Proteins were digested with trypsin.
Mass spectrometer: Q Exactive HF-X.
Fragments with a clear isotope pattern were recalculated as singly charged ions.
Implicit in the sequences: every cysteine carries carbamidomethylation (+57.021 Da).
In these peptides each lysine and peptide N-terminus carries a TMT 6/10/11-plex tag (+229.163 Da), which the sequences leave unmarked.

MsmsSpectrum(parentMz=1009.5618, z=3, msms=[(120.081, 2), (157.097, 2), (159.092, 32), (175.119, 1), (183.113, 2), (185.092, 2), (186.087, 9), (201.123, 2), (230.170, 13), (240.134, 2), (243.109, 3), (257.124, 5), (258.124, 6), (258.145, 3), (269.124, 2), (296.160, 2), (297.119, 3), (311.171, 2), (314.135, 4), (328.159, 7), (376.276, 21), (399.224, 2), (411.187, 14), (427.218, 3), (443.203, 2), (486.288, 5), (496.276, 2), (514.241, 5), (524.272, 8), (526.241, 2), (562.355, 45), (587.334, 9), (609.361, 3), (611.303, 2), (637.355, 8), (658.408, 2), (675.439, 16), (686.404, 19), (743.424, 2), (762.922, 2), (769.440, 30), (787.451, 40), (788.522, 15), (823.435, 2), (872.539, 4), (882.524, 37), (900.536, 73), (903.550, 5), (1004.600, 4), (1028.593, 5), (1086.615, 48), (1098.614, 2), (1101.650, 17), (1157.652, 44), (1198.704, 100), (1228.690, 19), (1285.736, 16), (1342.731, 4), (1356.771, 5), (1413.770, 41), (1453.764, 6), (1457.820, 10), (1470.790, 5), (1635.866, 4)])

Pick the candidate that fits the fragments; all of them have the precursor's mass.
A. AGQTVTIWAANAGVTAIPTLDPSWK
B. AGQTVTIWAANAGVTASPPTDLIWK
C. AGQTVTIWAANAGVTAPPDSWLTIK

Choose B, AGQTVTIWAANAGVTASPPTDLIWK. b and y ions with a match: 16 for A, 22 for B and 15 for C.

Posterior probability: 99%
Peak assignments: 157.10 GV internal; 159.09 imm(W); 183.11 TV-H2O internal; 185.09 SP internal; 186.09 GQ internal; 201.12 TV internal; 230.17 intact tag; 240.13 GVT-H2O internal; 243.11 NAG internal; 257.12 AAN internal; 258.12 WA internal; 258.15 GVT internal; 296.16 PPT internal; 314.14 PTD internal; 328.16 AANA internal; 376.28 y1; 411.19 PPTD internal; 427.22 PTDL internal; 443.20 WAAN internal; 486.29 b3; 524.27 PPTDL internal; 562.36 y2; 587.33 b4; 637.36 PPTDLI internal; 658.41 y3-NH3; 675.44 y3; 686.40 b5; 769.44 b6-H2O; 787.45 b6; 788.52 y4; 872.54 a7; 882.52 b7-H2O; 900.54 b7; 903.55 y5; 1004.60 y6; 1086.62 b8; 1101.65 y7; 1157.65 b9; 1198.70 y8; 1228.69 b10; 1285.74 y9; 1342.73 b11; 1356.77 y10; 1413.77 b12; 1453.76 b13-NH3; 1457.82 y11; 1470.79 b13